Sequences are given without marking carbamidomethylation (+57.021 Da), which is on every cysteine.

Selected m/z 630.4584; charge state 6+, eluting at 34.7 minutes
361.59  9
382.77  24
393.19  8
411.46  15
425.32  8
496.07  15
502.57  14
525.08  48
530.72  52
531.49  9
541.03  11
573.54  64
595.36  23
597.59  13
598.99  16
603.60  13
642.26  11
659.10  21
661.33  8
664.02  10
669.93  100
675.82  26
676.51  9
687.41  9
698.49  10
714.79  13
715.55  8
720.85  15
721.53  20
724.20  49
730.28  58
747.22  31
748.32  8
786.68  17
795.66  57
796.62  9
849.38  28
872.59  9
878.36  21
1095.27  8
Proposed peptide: SSEPVREDSSGM(ox)HHENQTYPPYSPQAQPQAIHR as its M+1 isotope
Reliability: low
Could also be: SSEPVREDSSGM(ox)HHEN(deam)QTYPPYSPQAQPQAIHR [very low]; SSEPVREDSSGM(ox)HHENQ(deam)TYPPYSPQAQPQAIHR [very low]
Neutral mass: 3776.707 Da (M+1 peak)
Annotated peaks, assuming the first:
361.59  9 "unassigned"
382.77  24 "unassigned"
393.19  8 "b7²⁺"
411.46  15 "unassigned"
425.32  8 "y3 or y7²⁺"
496.07  15 "y4"
502.57  14 "unassigned"
525.08  48 "y9²⁺"
530.72  52 "unassigned"
531.49  9 "unassigned"
541.03  11 "unassigned"
573.54  64 "y10²⁺"
595.36  23 "unassigned"
597.59  13 "unassigned"
598.99  16 "unassigned"
603.60  13 "unassigned"
642.26  11 "unassigned"
659.10  21 "unassigned"
661.33  8 "y17³⁺"
664.02  10 "unassigned"
669.93  100 "unassigned"
675.82  26 "b18³⁺"
676.51  9 "unassigned"
687.41  9 "unassigned"
698.49  10 "y12²⁺"
714.79  13 "unassigned"
715.55  8 "unassigned"
720.85  15 "unassigned"
721.53  20 "y6"
724.20  49 "unassigned"
730.28  58 "b19³⁺"
747.22  31 "y13²⁺"
748.32  8 "unassigned"
786.68  17 "unassigned"
795.66  57 "y14²⁺"
796.62  9 "unassigned"
849.38  28 "y7"
872.59  9 "unassigned"
878.36  21 "unassigned"
1095.27  8 "unassigned"

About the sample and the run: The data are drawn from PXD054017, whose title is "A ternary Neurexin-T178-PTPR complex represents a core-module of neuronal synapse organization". Species in the dataset: Mus musculus and Rattus norvegicus. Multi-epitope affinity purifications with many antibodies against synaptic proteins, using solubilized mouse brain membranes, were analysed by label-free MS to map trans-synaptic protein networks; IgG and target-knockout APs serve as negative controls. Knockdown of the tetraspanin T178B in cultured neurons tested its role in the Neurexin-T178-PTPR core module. Experimental condition: material: brain membrane fraction; treatment: affinity purification with anti-NRX1-3; method: Orbitrap Elite, CID top10. Proteolytic enzyme: trypsin. Acquired with CID fragmentation. Fragments were measured at unit resolution, so match them within 0.5 m/z.